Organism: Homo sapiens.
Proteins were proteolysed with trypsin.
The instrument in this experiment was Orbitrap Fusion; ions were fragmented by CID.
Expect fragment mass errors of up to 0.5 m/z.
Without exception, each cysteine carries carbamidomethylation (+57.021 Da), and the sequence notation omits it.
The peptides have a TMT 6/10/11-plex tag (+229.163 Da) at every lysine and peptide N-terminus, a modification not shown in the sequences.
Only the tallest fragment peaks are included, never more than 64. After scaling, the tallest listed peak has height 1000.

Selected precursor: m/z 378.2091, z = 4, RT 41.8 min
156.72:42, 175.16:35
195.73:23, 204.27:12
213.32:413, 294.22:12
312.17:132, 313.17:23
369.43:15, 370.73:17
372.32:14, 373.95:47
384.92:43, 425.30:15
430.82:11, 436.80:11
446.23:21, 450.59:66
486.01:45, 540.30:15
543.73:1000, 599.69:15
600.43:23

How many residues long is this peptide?
It has 11 residues.

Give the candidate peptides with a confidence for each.
GRVPEMADLHR
Posterior probability: 99%
Also possible: none in contention

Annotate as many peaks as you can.
y_2++: 156.72
y_1: 175.16
y_3++: 213.32
y_2: 312.17
precursor-H2O++++: 373.95
b_5++: 384.92
b_6++: 450.59
b_7++: 486.01
b_8++: 543.73

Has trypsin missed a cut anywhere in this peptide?
Total missed: 1 (after R2).

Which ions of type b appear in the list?
b5, b6, b7 and b8.

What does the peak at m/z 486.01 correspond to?
m/z 486.01 is due to b_7++, that is, the first 7 residues (GRVPEMA), charge 2+.

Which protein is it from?
Superkiller complex protein 2 (SKIC2, Q15477), residues 721 to 731.